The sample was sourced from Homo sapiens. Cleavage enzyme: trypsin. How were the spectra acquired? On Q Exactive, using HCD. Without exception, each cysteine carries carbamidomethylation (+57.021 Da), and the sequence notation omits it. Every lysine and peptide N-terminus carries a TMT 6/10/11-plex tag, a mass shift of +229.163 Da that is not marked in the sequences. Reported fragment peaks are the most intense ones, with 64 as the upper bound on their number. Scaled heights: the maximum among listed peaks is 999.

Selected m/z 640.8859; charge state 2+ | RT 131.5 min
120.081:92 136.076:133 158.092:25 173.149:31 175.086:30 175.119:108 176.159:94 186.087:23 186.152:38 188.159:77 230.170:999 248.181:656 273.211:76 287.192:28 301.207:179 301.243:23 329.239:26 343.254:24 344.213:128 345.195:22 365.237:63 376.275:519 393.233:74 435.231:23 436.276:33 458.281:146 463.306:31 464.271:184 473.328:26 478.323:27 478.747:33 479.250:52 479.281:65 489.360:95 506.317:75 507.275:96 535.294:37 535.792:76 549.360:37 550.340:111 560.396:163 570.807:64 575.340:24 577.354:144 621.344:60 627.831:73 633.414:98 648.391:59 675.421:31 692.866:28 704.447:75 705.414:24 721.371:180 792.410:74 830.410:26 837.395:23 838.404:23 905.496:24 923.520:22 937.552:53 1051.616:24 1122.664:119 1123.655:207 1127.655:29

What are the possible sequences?
NYVDALK, probability 99%

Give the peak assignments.
230.170: tag ion | 376.275: y1 | 721.371: b4 | 560.396: y3 | 136.076: immonium Y | 344.213: b1 | 507.275: b2 | 489.360: y2 | 792.410: b5 | 479.281: a2 | 937.552: y6 | 675.421: y4 | 905.496: b6
Looks chimeric with: AYLAGSIK (2+), giving 464.271: b2 | 577.354: b3 | 633.414: y4 | 648.391: b4 | 704.447: y5 | 705.414: b5